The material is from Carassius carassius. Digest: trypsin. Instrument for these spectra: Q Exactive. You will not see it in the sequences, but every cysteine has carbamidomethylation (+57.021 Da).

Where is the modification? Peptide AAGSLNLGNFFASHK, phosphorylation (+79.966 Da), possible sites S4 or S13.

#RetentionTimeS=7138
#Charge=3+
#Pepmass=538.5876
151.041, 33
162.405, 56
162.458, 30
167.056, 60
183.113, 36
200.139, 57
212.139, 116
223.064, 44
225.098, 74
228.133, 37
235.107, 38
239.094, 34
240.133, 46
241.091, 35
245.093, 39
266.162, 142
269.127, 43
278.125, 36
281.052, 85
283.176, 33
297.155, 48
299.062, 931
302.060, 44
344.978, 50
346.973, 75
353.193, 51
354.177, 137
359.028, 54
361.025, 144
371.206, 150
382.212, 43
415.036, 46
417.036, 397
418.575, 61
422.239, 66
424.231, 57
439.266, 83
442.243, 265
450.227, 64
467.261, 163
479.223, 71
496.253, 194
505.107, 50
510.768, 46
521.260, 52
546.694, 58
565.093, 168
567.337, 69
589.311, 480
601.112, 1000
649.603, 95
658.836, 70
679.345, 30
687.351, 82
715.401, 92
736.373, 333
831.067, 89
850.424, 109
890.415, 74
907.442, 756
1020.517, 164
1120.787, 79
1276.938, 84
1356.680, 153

Position of the modification: S4. Written out: AAGS[+79.9663]LNLGNFFASHK. For y5 at 589.311, y6 at 736.373 and y8 at 907.442, S4 gives a match and placement on S13 gives none.

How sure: near certain
Matched peaks: 266.16 y2-H2O; 269.13 b4-H3PO4; 353.19 y3-H2O; 354.18 y3-NH3; 371.21 y3; 382.21 b5-H3PO4; 424.23 y4-H2O; 442.24 y4; 496.25 b6-H3PO4; 510.77 y9(2+); 589.31 y5; 658.84 y12-H3PO4(2+); 687.35 y13-H3PO4(2+); 736.37 y6; 850.42 y7; 890.42 y8-NH3; 907.44 y8; 1020.52 y9